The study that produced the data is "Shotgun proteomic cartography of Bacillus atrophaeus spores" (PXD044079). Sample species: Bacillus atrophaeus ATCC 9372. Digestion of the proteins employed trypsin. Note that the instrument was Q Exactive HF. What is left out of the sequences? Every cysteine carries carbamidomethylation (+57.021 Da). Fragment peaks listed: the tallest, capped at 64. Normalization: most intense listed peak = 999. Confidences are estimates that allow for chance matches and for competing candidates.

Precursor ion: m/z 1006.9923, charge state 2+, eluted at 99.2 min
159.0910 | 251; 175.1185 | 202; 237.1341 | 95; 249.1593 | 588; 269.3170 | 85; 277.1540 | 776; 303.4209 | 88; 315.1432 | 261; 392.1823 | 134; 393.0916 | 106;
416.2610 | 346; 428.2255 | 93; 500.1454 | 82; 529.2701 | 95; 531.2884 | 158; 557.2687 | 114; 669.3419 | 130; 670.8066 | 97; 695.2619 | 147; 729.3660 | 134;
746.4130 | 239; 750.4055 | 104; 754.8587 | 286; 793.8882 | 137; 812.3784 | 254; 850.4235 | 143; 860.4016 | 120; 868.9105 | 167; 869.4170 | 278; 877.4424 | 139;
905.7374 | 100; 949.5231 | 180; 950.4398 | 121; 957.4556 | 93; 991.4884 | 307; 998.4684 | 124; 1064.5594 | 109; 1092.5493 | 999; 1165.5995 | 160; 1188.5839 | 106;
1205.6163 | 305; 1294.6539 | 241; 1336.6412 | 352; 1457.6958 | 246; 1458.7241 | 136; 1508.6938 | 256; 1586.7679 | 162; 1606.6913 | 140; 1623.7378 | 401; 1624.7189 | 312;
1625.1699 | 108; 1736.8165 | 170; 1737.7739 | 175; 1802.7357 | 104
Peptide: IYIDGDMITNMSKDQLR
Probability correct: 0.99
PTMs: none; Bond coverage: 13 of 16; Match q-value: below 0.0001; Protein: Quaternary amine transport ATP-binding protein (BATR1942_20135, A0ABM5M468)
Peak annotations: y1 at 175.1185, a2 at 249.1593, b2 at 277.1540, internal YID at 392.1823, y3 at 416.2610, y4 at 531.2884, y6 at 746.4130, y13^2 at 754.8587, y14^2 at 812.3784, y15-NH3^2 at 860.4016, y15^2 at 868.9105, y15^2 M+1 at 869.4170, y7 at 877.4424, y16^2 at 950.4398, y8 at 991.4884, prec-NH3^2 at 998.4684, y9 at 1092.5493, y10-NH3 at 1188.5839, y10 at 1205.6163, y11 at 1336.6412, y13 at 1508.6938, y14-NH3 at 1606.6913, y14 at 1623.7378, y15 at 1736.8165
Further peaks fit a co-eluting peptide: GAWLEYETDAKDVVYVR (2+, m/z 1007.50): b3 at 315.1432, b4 at 428.2255, b5 at 557.2687, y6 at 750.4055, y11 at 1294.6539, y13 at 1586.7679